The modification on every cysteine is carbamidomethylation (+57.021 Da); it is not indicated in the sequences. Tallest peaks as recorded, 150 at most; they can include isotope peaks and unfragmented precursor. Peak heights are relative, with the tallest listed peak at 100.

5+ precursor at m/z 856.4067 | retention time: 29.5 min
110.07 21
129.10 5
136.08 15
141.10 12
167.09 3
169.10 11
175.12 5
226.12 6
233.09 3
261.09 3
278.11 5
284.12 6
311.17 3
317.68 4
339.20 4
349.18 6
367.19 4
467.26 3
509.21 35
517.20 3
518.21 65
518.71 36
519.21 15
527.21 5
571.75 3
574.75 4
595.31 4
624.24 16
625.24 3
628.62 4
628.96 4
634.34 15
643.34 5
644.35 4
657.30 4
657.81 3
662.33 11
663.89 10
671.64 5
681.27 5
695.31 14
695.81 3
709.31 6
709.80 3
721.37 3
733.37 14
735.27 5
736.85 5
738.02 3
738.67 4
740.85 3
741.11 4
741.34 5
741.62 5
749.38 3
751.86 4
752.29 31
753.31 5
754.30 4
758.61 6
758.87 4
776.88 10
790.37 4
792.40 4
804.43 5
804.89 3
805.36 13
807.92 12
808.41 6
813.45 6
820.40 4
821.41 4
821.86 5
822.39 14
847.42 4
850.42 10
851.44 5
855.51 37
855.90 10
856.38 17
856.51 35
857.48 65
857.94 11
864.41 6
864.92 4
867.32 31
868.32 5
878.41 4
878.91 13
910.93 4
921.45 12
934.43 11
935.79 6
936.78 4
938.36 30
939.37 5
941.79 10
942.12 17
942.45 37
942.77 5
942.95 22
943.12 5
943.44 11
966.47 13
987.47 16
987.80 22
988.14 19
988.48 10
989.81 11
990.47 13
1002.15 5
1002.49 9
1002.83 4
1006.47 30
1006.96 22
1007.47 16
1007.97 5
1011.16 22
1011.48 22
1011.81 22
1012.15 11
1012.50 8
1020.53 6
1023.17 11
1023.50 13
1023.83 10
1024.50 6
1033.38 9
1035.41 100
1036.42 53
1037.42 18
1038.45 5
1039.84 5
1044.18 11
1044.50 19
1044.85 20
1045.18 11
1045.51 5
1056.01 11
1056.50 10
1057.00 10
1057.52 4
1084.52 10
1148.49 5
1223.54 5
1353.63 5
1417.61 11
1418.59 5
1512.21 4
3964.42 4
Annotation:
ion	m/z
y1 +R	175.12
y3 +SS	349.18
y4 +C	509.21
y5 +D	624.24
y6 +Q	752.29
y7 +D	867.32
y8 +A	938.36
y9 +P	1035.41
y9++	518.21
y10 +I	1148.49
y10++	574.75
y18++	990.47
y20++ +TS	1084.52
b2 +YN	278.11
b5 +SCR	681.27
b10	1223.54
b12 +GH	1417.61
b12++	709.31
b14++ +PQ	821.86
b15++ +L	878.41
b16++ +Q	942.45
b16+++	628.62
b17++ +Q	1006.47
b18++ +V	1056.01
b19+++ +T	738.02
b25+++	941.79
b26+++ +H	987.47
b27+++ +A	1011.16
b28+++ +V	1044.18
y6-NH3	735.27
b2-NH3	261.09
int. PA-CO	141.10
int. PA	169.10
int. PQ	226.12
int. PAD	284.12
int. PQL	339.20
int. PQLQ	467.26
int. PADQD	527.21
int. PSRPSH	662.33
imm(H)	110.07
imm(Y)	136.08
y9++ M+1	518.71
y9++ M+2	519.21
y5 M+1	625.24
b16+++ M+1	628.96
y7 M+1	868.32
y8 M+1	939.37
b25+++ M+1	942.12
b16++ M+1	942.95
b26+++ M+1	987.80
b26+++ M+2	988.14
b26+++ M+3	988.48
b17++ M+1	1006.96
b17++ M+2	1007.47
b17++ M+3	1007.97
y9 M+1	1036.42
y9 M+2	1037.42
b18++ M+1	1056.50
b18++ M+2	1057.00
Rank 1: YNSCRPNM(ox)ALGHPQLQQVTSPSRPSHAVIPADQDCSSR - 0.99
Mods: oxidation on M8
Formula: C176H281N59O60S3
Explained intensity: 55%
Bond coverage: 23 of 37
From protein: DNA repair protein RAD52 homolog (RAD52, P43351)
Residues: 205-242
Protein's organism: Homo sapiens
Observed mass: 4276.997 Da

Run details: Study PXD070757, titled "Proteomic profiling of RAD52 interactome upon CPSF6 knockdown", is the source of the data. Sampled organism(s): Homo sapiens. Protease used: trypsin. Setup: Q Exactive, HCD.